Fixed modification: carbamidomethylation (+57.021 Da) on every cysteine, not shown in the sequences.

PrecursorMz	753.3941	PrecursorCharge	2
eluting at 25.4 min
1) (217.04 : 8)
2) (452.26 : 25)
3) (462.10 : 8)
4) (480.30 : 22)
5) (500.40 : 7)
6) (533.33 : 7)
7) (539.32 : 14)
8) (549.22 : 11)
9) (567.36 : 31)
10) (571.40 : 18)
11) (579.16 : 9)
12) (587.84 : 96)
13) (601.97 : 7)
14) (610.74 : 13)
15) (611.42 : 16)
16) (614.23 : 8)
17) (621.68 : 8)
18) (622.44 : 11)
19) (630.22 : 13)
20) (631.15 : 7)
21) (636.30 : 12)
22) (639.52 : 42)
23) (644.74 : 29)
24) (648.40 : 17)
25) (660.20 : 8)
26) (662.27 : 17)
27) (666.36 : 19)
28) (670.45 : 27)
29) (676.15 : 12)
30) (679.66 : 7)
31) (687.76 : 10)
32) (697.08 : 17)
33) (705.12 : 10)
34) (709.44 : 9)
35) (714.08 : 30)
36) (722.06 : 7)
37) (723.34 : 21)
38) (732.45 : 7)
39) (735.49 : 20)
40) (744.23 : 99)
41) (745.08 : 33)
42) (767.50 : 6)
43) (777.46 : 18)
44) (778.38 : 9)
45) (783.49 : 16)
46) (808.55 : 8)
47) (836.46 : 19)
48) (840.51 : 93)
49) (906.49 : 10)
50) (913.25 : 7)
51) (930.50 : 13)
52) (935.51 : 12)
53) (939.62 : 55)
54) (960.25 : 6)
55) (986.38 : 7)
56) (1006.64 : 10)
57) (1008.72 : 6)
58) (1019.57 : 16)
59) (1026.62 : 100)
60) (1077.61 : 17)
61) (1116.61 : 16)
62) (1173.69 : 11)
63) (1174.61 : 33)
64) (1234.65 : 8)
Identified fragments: no ion series assigned
Match: unassigned
Precursor neutral mass: 1504.774 Da

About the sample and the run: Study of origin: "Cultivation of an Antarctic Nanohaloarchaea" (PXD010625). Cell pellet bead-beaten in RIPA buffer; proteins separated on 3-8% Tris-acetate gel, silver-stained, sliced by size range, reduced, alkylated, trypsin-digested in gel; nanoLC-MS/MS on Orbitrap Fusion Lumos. Recorded for this sample: run type: fraction series; organism: Candidatus Nanohaloarchaeum antarcticus with Halorubrum lacusprofundi (enrichment co-culture); material: cells (whole cell protein extract); extract: SDS-PAGE gel slice, in-gel trypsin digest; fraction: gel slice 52-95 kDa. Digestion: trypsin. The measurements were made on Orbitrap Fusion Lumos. Fragment m/z values are accurate only to about 0.5.